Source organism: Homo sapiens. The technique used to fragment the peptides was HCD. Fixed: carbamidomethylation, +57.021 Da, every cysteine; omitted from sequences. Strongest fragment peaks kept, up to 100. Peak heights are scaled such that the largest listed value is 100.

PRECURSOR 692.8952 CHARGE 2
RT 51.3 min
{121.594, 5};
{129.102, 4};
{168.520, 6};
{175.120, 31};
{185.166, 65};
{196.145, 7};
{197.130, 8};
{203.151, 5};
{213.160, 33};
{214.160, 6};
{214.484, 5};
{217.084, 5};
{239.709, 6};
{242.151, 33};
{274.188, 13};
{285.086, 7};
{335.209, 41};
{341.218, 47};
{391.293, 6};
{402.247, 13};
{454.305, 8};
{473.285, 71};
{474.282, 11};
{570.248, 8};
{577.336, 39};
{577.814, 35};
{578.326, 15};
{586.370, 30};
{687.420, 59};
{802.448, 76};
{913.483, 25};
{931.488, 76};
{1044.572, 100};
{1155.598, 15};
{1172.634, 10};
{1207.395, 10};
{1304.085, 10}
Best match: VIQLEDTLAQVR (99%)
Formula: C60H105N17O20
Theoretical neutral mass: 1383.7722 Da
Error: +2.6 ppm
Measured neutral mass: 1383.776 Da
Stretches of unproven order: V1-I2
Peak identities:
175.12: y1 +R
274.19: y2 +V
402.25: y3 +Q
473.29: y4 +A
586.37: y5 +L
687.42: y6 +T
802.45: y7 +D
931.49: y8 +E
1044.57: y9 +L
1172.63: y10 +Q
213.16: b2 +VI
341.22: b3 +Q
454.31: b4 +L
335.21: y6-H2O 2+
913.48: y8-H2O
1155.60: y10-NH3
577.81: y10-H2O 2+
185.17: a2
217.08: internal-DT
242.15: internal-IQ